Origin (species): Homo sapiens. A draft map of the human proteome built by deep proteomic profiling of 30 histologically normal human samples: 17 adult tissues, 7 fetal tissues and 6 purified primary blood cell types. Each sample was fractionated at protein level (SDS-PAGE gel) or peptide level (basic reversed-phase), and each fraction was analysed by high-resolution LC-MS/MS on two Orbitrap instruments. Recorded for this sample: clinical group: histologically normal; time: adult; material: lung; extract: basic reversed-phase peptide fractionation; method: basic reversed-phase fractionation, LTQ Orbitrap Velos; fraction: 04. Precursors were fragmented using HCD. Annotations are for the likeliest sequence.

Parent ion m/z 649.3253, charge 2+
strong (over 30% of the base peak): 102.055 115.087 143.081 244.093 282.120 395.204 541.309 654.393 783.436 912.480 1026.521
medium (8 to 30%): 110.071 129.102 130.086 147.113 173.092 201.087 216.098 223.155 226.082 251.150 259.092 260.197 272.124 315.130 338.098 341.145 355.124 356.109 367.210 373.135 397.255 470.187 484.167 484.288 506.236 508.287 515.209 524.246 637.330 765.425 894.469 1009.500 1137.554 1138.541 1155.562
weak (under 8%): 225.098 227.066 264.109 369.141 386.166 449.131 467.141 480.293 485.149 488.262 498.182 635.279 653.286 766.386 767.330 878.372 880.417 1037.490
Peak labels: 143.081 b2, 541.309 y5, 115.087 a2, 654.393 y6, 783.436 y7, 102.055 imm E, 1026.521 y9, 244.093 internal EN, 395.204 internal IGSH, 912.480 y8, 282.120 internal GSH, 397.255 y3, 226.082 internal EN-H2O, 484.288 y4, 147.113 y1, 260.197 y2, 201.087 internal AE, 373.135 internal ENE, 1155.562 y10, 765.425 y7-H2O, 355.124 internal ENE-H2O, 110.071 imm H, 272.124 b3, 251.150 internal HI, 130.086 y1-NH3, 173.092 internal AE-CO, 315.130 internal AEN, 894.469 y8-H2O, 1137.554 y10-H2O, 515.209 b5, 259.092 internal EE, 216.098 internal EN-CO, 223.155 internal HI-CO, 1009.500 y9-NH3, 129.102 y1-H2O, 1138.541 y10-NH3, 264.109 internal GSH-H2O, 386.166 b4, 369.141 b4-NH3, 225.098 internal SH, 498.182 b5-NH3
Call: AAENEEIGSHIK
Match confidence: confident
Modifications: none
Precursor mass error: +3.9 ppm
Cleavages seen: 10 of 11
Protein match: Talin-1 (TLN1, Q9Y490)
Location: 1906-1917